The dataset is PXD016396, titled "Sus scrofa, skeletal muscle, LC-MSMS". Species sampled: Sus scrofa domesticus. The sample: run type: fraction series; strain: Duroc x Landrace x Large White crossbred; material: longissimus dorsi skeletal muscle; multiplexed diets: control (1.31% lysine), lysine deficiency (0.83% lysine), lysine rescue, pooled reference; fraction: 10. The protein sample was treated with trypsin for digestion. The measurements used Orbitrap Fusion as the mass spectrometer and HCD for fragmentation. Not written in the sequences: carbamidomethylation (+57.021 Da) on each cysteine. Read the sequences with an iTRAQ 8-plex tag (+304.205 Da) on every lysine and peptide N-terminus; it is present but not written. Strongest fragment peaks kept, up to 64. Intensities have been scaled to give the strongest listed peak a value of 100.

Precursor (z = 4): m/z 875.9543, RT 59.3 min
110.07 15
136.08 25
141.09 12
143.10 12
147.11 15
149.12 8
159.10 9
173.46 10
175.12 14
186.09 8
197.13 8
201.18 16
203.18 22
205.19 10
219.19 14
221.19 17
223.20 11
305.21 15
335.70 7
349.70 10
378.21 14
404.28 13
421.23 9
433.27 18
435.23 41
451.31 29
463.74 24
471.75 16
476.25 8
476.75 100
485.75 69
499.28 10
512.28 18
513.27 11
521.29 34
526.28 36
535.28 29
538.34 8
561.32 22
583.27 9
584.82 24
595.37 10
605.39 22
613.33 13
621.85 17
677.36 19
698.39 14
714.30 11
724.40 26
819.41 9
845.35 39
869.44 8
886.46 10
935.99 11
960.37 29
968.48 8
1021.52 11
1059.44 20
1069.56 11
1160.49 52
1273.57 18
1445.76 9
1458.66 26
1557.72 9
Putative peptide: TTGIVLDSGDGVTHNVPIYEGYALPHAIMR (weak, 60%)
Assignments: y1+ +R (175.12) | y6+ (724.40) | b15++ (886.46) | b16++ +V (935.99) | Imm-H (110.07) | Imm-Y (136.08)